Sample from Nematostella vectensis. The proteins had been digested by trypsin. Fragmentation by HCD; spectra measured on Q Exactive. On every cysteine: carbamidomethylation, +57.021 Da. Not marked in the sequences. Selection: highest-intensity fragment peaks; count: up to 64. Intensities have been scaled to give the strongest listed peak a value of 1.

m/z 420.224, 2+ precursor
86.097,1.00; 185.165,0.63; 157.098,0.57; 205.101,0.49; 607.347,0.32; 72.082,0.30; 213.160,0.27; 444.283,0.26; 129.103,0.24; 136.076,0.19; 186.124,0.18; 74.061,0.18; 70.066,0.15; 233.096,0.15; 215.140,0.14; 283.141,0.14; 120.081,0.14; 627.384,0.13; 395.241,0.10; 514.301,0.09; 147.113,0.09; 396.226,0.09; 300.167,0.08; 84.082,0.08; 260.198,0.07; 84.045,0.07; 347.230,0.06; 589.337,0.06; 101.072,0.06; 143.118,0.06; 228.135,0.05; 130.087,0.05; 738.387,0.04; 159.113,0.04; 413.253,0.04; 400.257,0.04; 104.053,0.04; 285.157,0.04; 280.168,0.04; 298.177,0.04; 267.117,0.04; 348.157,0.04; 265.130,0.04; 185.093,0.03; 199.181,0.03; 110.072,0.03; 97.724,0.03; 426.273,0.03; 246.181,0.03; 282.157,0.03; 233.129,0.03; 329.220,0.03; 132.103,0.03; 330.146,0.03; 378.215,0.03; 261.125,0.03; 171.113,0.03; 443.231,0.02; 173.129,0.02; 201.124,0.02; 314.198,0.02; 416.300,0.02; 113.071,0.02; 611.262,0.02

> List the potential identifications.
#1 TMYPSLK - very strong

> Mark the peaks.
{"imm(P)": 70.066, "a1": 74.061, "imm(K-NH3)": 84.082, "imm(L/I)": 86.097, "imm(M)": 104.053, "y1-H2O": 129.103, "y1-NH3": 130.087, "imm(Y)": 136.076, "y1": 147.113, "internal PS-CO": 157.098, "internal SL-CO": 173.129, "internal PS": 185.093, "internal SL": 201.124, "a2": 205.101, "b2": 233.096, "internal YP-CO": 233.129, "y2": 260.198, "internal YP": 261.125, "internal PSL-H2O": 280.168, "internal PSL": 298.177, "y3-H2O": 329.220, "internal YPS-H2O": 330.146, "y3": 347.230, "internal YPS": 348.157, "y4-H2O": 426.273, "y4": 444.283, "y5-H2O": 589.337, "y5": 607.347, "y6": 738.387}

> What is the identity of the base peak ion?
m/z 86.097: imm(L/I), the immonium ion of leucine or isoleucine.

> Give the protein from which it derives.
Niemann-Pick type C2 sterol transporter 1 (npc2-1, A0A977T6V9), residues 120 to 126 (shared; other genes: 1).

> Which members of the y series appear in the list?
y1, y2, y3, y4, y5 and y6.